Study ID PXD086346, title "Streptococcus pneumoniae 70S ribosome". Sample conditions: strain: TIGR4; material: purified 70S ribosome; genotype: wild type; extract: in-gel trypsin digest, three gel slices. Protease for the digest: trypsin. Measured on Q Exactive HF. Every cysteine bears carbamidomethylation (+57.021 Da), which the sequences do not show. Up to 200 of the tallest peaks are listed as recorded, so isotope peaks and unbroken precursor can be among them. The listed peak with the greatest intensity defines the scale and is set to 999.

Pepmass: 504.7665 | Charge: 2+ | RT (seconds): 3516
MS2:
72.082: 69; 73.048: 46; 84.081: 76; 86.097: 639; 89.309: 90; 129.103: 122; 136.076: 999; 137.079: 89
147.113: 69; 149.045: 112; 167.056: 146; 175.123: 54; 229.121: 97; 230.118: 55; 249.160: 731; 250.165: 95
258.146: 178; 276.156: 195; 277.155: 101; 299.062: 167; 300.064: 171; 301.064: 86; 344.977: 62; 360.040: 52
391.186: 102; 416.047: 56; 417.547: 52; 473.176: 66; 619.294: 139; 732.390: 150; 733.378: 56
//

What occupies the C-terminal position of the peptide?
K, lysine.

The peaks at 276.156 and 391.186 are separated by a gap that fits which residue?
It works out to 115.030, which fits aspartate (D) (residue mass 115.027).

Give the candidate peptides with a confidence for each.
1. YIIDLDEK, 99%

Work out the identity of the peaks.
84.08 [K-NH3 immonium]; 86.10 [L/I immonium]; 129.10 [y1-H2O]; 136.08 [Y immonium]; 137.08 [Y immonium 13C]; 147.11 [y1]; 229.12 [int(ID)]; 249.16 [a2]; 250.17 [a2 13C]; 258.15 [y2-H2O]; 276.16 [y2]; 277.16 [b2]; 391.19 [y3]; 619.29 [y5]; 733.38 [b6]

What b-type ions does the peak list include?
b2 and b6.

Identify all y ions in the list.
y1, y2, y3 and y5.

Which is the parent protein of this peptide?
Na/Pi cotransporter II-related protein (SP_0496, A0A0H2UNQ0), residues 365 to 372.